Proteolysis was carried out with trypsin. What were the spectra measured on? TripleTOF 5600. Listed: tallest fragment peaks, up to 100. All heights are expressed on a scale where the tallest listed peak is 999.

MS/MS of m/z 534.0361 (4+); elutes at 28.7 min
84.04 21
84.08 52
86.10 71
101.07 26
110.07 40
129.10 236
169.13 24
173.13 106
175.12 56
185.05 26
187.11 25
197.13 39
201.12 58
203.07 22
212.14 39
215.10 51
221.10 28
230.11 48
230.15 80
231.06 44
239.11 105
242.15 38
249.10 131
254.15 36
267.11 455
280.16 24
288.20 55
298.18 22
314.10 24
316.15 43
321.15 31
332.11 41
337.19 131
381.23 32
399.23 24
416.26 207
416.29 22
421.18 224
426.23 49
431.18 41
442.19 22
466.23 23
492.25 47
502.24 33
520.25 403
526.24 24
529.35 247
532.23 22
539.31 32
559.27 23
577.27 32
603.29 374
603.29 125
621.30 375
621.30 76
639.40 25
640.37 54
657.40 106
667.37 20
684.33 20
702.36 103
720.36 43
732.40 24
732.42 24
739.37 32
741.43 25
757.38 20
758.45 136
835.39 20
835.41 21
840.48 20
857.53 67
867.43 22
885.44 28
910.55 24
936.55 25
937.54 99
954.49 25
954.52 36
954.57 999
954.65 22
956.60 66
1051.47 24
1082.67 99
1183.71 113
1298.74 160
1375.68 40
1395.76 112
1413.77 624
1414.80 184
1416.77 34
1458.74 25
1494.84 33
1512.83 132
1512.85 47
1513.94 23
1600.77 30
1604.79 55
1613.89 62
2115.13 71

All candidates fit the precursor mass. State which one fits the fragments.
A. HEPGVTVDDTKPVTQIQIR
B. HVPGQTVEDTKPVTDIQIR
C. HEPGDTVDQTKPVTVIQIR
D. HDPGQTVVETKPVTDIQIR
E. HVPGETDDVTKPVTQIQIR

A, sequence HEPGVTVDDTKPVTQIQIR. Match counts for b and y ions: 24 for A, 5 for B, 7 for C, 5 for D and 18 for E.

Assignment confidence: 0.99
Peak identities:
m/z 84.04: E-H2O immonium
m/z 84.08: K-NH3 immonium
m/z 86.10: L/I immonium
m/z 101.07: Q immonium
m/z 110.07: H immonium
m/z 169.13: PV-CO internal
m/z 173.13: VT-CO internal
m/z 175.12: y1
m/z 187.11: VD-CO internal
m/z 197.13: PV internal
m/z 201.12: VT internal
m/z 212.14: TK-H2O internal
m/z 215.10: VD internal
m/z 230.11: TQ internal
m/z 230.15: TK internal
m/z 239.11: a2
m/z 242.15: QI internal
m/z 249.10: b2-H2O
m/z 254.15: PGV internal
m/z 267.11: b2
m/z 280.16: PVT-H2O internal
m/z 288.20: y2
m/z 298.18: PVT internal
m/z 314.10: DDT-H2O internal
m/z 316.15: TVD internal
m/z 332.11: DDT internal
m/z 399.23: y3-NH3
m/z 416.26: y3
m/z 421.18: b4
m/z 426.23: PVTQ internal
m/z 431.18: TVDD internal
m/z 492.25: a5
m/z 502.24: b5-H2O
m/z 520.25: b5
m/z 526.24: b10++
m/z 529.35: y4
m/z 603.29: b6-H2O
m/z 621.30: b6
m/z 640.37: y5-NH3
m/z 657.40: y5
m/z 702.36: b7-H2O
m/z 720.36: b7
m/z 758.45: y6
m/z 835.39: b8
m/z 857.53: y7
m/z 936.55: y8-H2O
m/z 937.54: y8-NH3
m/z 954.57: y8
m/z 1051.47: b10
m/z 1082.67: y9
m/z 1183.71: y10
m/z 1298.74: y11
m/z 1375.68: b13
m/z 1395.76: y12-H2O
m/z 1413.77: y12
m/z 1512.83: y13
m/z 1604.79: b15
m/z 1613.89: y14